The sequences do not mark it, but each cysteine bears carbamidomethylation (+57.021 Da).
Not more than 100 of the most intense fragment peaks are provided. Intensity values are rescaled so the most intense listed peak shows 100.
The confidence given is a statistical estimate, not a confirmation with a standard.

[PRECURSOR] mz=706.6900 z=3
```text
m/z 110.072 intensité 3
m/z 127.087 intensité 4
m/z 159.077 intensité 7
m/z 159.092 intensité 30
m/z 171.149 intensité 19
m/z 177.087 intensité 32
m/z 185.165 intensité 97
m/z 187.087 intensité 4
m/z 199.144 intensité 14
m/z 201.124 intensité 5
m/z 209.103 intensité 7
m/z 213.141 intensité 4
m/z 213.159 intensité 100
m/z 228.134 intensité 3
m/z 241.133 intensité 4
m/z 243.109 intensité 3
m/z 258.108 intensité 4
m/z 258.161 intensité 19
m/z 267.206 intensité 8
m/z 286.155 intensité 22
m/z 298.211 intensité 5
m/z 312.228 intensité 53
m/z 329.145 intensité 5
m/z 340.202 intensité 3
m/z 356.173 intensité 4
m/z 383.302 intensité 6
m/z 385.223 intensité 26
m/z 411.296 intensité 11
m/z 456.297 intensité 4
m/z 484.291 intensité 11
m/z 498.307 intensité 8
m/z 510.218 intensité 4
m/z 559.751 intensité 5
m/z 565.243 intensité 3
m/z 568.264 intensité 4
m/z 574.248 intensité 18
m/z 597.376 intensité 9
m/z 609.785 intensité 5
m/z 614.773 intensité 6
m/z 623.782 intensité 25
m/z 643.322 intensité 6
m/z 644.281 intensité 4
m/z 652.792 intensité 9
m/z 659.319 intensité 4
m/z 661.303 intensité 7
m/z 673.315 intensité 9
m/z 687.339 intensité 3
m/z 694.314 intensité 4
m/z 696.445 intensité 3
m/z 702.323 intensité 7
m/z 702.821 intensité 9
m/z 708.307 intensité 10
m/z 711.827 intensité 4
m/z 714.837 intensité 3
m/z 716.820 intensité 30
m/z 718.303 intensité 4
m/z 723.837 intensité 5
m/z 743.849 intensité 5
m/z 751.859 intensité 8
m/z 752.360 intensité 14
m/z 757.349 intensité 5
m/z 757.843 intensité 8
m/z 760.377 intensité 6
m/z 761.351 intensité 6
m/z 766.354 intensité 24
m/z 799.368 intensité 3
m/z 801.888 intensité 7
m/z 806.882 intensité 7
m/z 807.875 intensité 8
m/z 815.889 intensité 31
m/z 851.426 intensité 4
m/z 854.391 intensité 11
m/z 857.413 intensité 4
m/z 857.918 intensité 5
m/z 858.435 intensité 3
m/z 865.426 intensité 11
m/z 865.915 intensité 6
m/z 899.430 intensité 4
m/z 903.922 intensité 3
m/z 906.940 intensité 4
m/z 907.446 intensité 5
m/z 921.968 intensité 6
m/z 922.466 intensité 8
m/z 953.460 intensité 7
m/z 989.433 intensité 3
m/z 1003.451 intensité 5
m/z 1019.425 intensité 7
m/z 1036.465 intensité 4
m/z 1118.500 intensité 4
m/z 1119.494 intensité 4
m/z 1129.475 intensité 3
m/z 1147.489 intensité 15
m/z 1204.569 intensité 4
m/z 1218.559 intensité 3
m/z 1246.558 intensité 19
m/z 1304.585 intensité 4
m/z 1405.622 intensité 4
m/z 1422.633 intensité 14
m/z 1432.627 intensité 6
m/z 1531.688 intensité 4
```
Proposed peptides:
1. IVVVWVGTNNHGHTAEQVTG (90%)
Modifications: none; Bond coverage: 9 of 19; Protein match: Platelet-activating factor acetylhydrolase IB subunit alpha1 (PAFAH1B3, Q15102); Protein's organism: Homo sapiens; Observed mass: 2117.048 Da
Peak assignments:
y2 177.087
y9 899.430
y10 1036.465
y14 1422.633
y14++ 711.827
y15++ 761.351
y16++ 854.391
y17++ 903.922
y18++ 953.460
b2 213.159
b3 312.228
b4 411.296
b5 597.376
b6 696.445
b17++ 921.968
y2-H2O 159.077
y7-H2O 687.339
y12-H2O 1246.558
y12-H2O++ 623.782
y14-NH3 1405.622
y14-H2O++ 702.821
y15-H2O++ 752.360
a2 185.165
a4 383.302
internal-VV-CO 171.149
internal-VV 199.144
internal-VT 201.124
internal-QV 228.134
internal-EQ 258.108
internal-VW-CO 258.161
internal-VW 286.155
internal-VVV 298.211
internal-AEQ 329.145
internal-VVW 385.223
internal-VVVW 484.291
H immonium 110.072
W immonium 159.092
b17++ M+1 922.466

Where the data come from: The material is from Homo sapiens. The spectra were recorded with HCD fragmentation.